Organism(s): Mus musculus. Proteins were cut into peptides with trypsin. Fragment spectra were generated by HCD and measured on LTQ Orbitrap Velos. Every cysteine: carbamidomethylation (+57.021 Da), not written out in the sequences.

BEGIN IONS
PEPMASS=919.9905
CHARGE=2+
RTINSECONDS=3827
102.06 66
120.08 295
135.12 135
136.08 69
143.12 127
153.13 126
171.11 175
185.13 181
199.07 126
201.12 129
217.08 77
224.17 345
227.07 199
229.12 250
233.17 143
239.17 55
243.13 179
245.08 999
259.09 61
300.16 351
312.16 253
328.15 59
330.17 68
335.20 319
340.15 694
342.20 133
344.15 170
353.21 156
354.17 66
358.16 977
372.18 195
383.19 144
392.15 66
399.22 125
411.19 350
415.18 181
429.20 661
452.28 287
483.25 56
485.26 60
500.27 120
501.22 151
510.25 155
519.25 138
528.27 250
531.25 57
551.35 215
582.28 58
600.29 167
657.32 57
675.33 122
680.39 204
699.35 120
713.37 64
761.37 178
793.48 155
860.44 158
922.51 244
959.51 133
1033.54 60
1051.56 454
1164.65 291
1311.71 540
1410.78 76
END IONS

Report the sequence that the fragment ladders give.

Charge 2+ and m/z 919.9905 put the neutral mass of the precursor at 1837.966 Da.

Reading from the C-terminal end, the y series starts at water plus a proton (19.018):
y1 153.13: +134.11 = K(+6.02)
y2 224.17: +71.04 = A
y3 353.21: +129.04 = E
y4 452.28: +99.07 = V
y5 551.35: +99.07 = V
y6 680.39: +129.04 = E
y7 793.48: +113.09 = L/I
y8 922.51: +129.03 = E
y9 1051.56: +129.05 = E
y10 1164.65: +113.09 = L/I
y11 1311.71: +147.06 = F
y12 1410.78: +99.07 = V
How far from the last y ion to MH+? 428.19 = unidentified residues

The b-ion series, read from the N-terminus, with a start of 1.007 (one proton):
b2 245.08: +244.07 = a mass that would fit D + E, or M(+15.99) + P
b3 358.16: +113.08 = L/I
b4 429.20: +71.04 = A
b5 528.27: +99.07 = V
b6 675.33: +147.06 = F

That gives [gap 244.07]LAVFLEELEVVEAK[Label:13C(6)]; these steps do not settle the rest. L = Leu or Ile.

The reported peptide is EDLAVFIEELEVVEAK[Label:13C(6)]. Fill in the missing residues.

244.07 = ED (calculated 244.070)
The peptide's calculated mass is 1837.966 Da.

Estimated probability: 99%
Ion assignments: 102.06 a1, 120.08 immonium F, 135.12 y1-H2O, 143.12 internal AV-CO, 153.13 y1, 171.11 internal AV, 185.13 internal LA, 201.12 internal DL-CO, 217.08 a2, 224.17 y2, 227.07 b2-H2O, 229.12 internal DL, 243.13 internal IE, 245.08 b2, 259.09 internal EE, 300.16 internal DLA, 330.17 a3, 335.20 y3-H2O, 340.15 b3-H2O, 342.20 internal LEV, 353.21 y3, 354.17 internal IEE-H2O, 358.16 b3, 372.18 internal IEE, 399.22 internal DLAV, 411.19 b4-H2O, 429.20 b4, 452.28 y4, 485.26 internal IEEL, 500.27 a5, 501.22 internal EELE, 510.25 b5-H2O, 519.25 internal FIEE, 528.27 b5, 551.35 y5, 657.32 b6-H2O, 675.33 b6, 680.39 y6, 793.48 y7, 922.51 y8, 1033.54 y9-H2O, 1051.56 y9, 1164.65 y10, 1311.71 y11, 1410.78 y12